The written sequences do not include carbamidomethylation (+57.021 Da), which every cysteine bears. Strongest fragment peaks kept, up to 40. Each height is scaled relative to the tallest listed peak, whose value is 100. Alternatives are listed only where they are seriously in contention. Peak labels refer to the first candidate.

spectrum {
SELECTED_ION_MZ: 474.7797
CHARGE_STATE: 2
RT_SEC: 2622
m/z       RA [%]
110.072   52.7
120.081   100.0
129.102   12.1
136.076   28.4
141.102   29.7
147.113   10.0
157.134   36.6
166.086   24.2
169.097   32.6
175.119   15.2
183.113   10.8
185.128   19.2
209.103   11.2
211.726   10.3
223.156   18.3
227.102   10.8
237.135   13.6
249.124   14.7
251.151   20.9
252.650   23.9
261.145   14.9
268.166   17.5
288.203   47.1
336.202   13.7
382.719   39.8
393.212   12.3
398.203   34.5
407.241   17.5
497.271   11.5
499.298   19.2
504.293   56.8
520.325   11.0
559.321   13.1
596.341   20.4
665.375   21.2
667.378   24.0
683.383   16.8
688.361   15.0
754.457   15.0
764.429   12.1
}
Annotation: 110.072: imm H | 157.134: a2 | 185.128: b2 | 261.145: y2 | 268.166: internal PAV | 336.202: internal VVH | 382.719: y7(2+) | 398.203: y3 | 407.241: internal AVVH | 497.271: y4 | 504.293: internal PAVVH | 596.341: y5 | 667.378: y6 | 764.429: y7
Hits:
- IAPAVVHIE, probability 0.99
Modifications: none | Formula: C44H73N11O12 | Mass error: +0.9 ppm | Share of listed intensity explained: 40% | Precursor neutral mass: 947.545 Da | Specificity: one end was not made by the enzyme | Order not shown by the fragments: I1-A2, I8-E9

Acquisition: Sample species: Homo sapiens. Sample conditions: material: brain microvessels; extract: tryptic peptides (FASP). Digestion enzyme: trypsin. Instrument = Q Exactive HF; fragmentation = HCD.